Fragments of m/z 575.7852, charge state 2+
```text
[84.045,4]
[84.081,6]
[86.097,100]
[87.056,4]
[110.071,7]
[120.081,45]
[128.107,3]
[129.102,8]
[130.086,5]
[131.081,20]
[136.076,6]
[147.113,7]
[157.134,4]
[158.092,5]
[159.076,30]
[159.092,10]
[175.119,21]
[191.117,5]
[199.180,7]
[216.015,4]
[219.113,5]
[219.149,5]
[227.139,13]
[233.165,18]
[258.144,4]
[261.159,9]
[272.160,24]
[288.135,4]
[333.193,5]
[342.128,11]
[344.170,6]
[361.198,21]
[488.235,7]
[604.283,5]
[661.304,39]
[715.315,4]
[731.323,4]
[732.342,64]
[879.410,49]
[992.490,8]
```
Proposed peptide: SALFAGNEWR 99%
Mods: none
Elemental formula: C52H75N15O15
Monoisotopic mass: 1149.5567 Da
Mass error: -0.7 ppm
Backbone bonds with an ion: 7 of 9
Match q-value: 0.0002
Order not fixed by the main ion series: S1-A2, N7-E8
Peaks accounted for:
| m/z | ion |
|---|---|
| 84.05 | imm E-H2O |
| 86.10 | imm L/I |
| 87.06 | imm N |
| 120.08 | imm F |
| 131.08 | a2 |
| 158.09 | y1-NH3 |
| 159.08 | b2 |
| 159.09 | imm W |
| 175.12 | y1 |
| 191.12 | int. FA-CO |
| 219.11 | int. FA |
| 233.17 | int. LF-CO |
| 261.16 | int. LF |
| 272.16 | b3 |
| 344.17 | y2-NH3 |
| 361.20 | y2 |
| 488.24 | y8-NH3++ |
| 604.28 | y4 |
| 661.30 | y5 |
| 715.32 | y6-NH3 |
| 732.34 | y6 |
| 879.41 | y7 |
| 992.49 | y8 |

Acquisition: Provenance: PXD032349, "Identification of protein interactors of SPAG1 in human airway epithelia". Species sampled: Homo sapiens. Protein digestion was performed with trypsin. Spectra from Q Exactive HF, fragmentation method HCD.